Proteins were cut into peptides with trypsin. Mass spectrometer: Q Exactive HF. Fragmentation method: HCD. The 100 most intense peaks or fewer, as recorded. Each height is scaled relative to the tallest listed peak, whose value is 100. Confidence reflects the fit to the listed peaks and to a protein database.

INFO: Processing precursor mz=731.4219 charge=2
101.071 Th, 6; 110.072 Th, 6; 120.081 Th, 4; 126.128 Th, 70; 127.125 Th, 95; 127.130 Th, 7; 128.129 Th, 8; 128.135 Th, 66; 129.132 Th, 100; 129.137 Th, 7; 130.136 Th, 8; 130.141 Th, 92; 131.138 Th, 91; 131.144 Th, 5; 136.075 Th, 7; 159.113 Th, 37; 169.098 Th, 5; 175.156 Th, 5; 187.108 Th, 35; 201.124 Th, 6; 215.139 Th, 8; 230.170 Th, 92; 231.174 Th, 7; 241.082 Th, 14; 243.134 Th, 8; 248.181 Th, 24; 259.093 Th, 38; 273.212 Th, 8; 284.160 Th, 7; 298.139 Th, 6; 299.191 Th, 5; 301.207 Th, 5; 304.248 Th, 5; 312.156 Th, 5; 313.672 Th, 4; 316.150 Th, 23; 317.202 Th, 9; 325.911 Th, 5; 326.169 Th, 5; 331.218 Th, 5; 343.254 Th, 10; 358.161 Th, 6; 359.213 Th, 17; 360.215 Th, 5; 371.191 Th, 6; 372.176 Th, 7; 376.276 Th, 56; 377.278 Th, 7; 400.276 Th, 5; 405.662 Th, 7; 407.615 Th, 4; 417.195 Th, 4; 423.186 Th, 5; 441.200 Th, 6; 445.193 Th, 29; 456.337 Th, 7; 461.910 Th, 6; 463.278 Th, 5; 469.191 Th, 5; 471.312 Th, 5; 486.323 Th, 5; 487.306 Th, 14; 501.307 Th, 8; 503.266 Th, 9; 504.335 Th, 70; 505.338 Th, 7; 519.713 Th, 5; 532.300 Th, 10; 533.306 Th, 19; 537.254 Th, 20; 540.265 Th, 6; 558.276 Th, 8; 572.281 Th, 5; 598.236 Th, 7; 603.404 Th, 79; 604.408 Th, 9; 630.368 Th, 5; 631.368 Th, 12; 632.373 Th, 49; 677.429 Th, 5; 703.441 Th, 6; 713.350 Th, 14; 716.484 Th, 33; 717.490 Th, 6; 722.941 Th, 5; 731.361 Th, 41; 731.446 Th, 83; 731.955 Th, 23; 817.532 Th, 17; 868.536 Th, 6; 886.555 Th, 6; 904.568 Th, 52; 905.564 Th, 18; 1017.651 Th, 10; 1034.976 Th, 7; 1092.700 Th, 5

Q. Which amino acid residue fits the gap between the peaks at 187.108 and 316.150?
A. Difference 129.042, in line with glutamate (E) (residue mass 129.043).

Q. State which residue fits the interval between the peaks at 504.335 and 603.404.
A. A gap of 99.069 fits valine (V), residue mass 99.068.

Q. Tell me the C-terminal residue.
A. K, lysine.

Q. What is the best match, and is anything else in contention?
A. SVEEISTLVQK[TMT6plex] - 99%

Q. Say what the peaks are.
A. y(1) = 376.276; y(2) = 504.335; y(3) = 603.404; y(4) = 716.484; y(5) = 817.532; y(6) = 904.568; y(7) = 1017.651; b(2) = 187.108; b(3) = 316.150; b(4) = 445.193; b(5) = 558.276; y(2)-H2O = 486.323; y(2)-NH3 = 487.306; y(6)-H2O = 886.555; b(2)-H2O = 169.098; b(3)-H2O = 298.139; b(5)-H2O = 540.265; a(2) = 159.113; a(4) = 417.195; int. IS = 201.124; int. TL = 215.139; int. EE-H2O = 241.082; int. EI = 243.134; int. EE = 259.093; int. VEE = 358.161; int. EEI = 372.176; Q immonium = 101.071; tag ion = 230.170; reporter ion = 126.128; reporter ion = 127.125; reporter ion = 127.130; reporter ion = 128.129; reporter ion = 128.135; reporter ion = 129.132; reporter ion = 129.137; reporter ion = 130.136; reporter ion = 130.141; reporter ion = 131.138; reporter ion = 131.144; tag ion iso1 = 231.174; y(1) iso1 = 377.278; y(2) iso1 = 505.338; y(3) iso1 = 604.408; y(4) iso1 = 717.490; y(6) iso1 = 905.564